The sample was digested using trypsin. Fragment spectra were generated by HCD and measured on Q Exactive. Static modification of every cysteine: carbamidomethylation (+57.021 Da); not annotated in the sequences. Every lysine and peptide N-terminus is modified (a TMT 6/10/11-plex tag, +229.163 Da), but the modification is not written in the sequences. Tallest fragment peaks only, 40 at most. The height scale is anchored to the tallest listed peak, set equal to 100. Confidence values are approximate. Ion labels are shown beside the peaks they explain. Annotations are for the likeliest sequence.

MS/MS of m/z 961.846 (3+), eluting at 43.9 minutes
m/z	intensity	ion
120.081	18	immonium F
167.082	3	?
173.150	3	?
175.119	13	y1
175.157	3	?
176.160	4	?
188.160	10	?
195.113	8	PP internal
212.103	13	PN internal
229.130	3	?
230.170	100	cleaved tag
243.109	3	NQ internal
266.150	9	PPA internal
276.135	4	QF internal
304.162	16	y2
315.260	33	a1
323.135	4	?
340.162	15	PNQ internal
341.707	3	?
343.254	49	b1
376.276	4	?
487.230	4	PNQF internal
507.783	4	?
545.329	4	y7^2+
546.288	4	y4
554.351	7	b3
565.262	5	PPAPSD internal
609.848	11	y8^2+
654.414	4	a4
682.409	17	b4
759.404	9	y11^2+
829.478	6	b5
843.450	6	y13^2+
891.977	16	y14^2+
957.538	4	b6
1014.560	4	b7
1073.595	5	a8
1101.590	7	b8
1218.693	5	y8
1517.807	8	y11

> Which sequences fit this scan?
{"IPNQFQGSPPAPSDESVKIEER": "secure, 99%"}

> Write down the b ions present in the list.
b1, b3, b4, b5, b6, b7 and b8.

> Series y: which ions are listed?
y1, y2, y4, y7, y8, y11, y13 and y14.